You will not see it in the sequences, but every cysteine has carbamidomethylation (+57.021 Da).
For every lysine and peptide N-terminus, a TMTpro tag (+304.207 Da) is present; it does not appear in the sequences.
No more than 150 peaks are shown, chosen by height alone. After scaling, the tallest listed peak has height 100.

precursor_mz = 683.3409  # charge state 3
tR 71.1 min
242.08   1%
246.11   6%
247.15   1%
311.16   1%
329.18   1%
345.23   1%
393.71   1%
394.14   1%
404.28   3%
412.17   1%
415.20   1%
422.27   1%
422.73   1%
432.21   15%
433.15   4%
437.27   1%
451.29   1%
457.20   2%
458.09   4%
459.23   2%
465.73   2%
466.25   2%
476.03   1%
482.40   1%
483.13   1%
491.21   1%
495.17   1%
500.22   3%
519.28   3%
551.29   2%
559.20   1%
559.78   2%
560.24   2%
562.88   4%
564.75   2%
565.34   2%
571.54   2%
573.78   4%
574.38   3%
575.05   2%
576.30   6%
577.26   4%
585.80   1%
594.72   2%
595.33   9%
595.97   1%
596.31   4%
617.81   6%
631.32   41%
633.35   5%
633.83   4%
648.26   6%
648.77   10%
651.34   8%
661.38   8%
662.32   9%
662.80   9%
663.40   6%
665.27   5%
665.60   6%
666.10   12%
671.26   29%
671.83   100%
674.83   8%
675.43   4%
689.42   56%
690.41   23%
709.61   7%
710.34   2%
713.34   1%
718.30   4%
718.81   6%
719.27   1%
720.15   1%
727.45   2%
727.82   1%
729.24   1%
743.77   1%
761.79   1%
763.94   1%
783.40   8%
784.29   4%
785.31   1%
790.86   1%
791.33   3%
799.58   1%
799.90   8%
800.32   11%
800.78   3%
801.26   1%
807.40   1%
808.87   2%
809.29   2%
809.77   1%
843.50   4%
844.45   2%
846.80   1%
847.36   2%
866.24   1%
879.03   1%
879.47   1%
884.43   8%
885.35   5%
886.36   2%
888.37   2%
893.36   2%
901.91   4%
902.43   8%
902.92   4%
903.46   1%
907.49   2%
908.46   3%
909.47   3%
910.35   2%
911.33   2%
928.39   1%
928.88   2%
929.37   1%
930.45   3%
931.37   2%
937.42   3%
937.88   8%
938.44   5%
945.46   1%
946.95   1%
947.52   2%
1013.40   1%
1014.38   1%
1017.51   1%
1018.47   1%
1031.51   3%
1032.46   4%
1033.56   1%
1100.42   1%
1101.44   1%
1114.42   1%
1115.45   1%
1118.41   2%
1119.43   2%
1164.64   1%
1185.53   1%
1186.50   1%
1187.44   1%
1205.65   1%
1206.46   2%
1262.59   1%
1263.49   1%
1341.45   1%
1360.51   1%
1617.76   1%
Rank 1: VDGLPGSSM(+15.99)TTSYWAR (99%)
Modified residues: oxidation on M9 | Error: +0.2 ppm | Cleavages seen: 14 of 15 | Source protein: Putative secreted protein (KY5_0310c, A0A291Q1F6) | Order taken from the database: T11-S12
Fragment ions:
- 689.42: b4
- 631.32: y11 2+
- 671.26: y12-H2O 2+ or b4-H2O
- 690.41: b4 13C
- 432.21: y3
- 595.33: y4
- 884.43: y7
- 783.40: y6
- 799.90: b13-H2O 2+
- 674.83: b11-H2O 2+
- 661.38: a4
- 576.30: b3
- 246.11: y2
- 665.27: y5-NH3
- 633.35: b10 2+
- 885.35: y7 13C
- 901.91: b14 2+
- 784.29: y6 13C
- 433.15: y3 13C
- 573.78: b9-H2O 2+
- 843.50: b6
- 930.45: b7
- 519.28: b2
- 404.28: b1
- 937.42: b15 2+
- 1031.51: y8
- 559.78: y9 2+
- 844.45: b6 13C
- 931.37: b7 13C

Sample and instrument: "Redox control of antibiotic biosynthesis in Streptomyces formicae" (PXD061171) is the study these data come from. Sample from Streptomyces formicae. The sample: material: whole-cell biomass; medium: SFM agar; time: 5 days growth. Proteins were cut into peptides with trypsin. Acquisition: CID on Orbitrap Eclipse. Fragment m/z values are accurate only to about 0.5.